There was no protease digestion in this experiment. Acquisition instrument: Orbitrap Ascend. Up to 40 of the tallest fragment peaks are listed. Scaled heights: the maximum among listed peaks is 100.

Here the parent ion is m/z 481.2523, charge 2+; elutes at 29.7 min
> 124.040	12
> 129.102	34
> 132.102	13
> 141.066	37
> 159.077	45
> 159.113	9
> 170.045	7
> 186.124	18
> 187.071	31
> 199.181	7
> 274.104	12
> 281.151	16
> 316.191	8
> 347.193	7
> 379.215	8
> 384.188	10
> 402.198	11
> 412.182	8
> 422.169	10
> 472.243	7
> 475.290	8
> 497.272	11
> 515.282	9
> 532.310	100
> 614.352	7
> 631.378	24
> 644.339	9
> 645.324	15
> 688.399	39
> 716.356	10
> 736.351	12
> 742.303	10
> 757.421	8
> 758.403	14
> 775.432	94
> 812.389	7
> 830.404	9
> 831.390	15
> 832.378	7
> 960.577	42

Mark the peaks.
132.10: y(1)
347.19: y(3)
475.29: y(4)
532.31: y(5)
631.38: y(6)
316.19: y(6)(2+)
688.40: y(7)
775.43: y(8)
187.07: b(2)
274.10: b(3)
716.36: b(8)
830.40: b(9)
515.28: y(5)-17
614.35: y(6)-17
757.42: y(8)-18
758.40: y(8)-17
379.22: y(8)-18(2+)
412.18: b(5)-18
812.39: b(9)-18
159.08: a(2)
472.24: precursor-18(2+)
186.12: internal-GK

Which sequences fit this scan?
GESGVGKTNL [99%]

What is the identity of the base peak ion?
Identity of m/z 532.310: y(5) - the last 5 residues (GKTNL), charge 1+.

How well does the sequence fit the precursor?
The expected m/z is 481.2511, making the error +2.5 ppm.

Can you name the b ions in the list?
b2, b3, b8 and b9.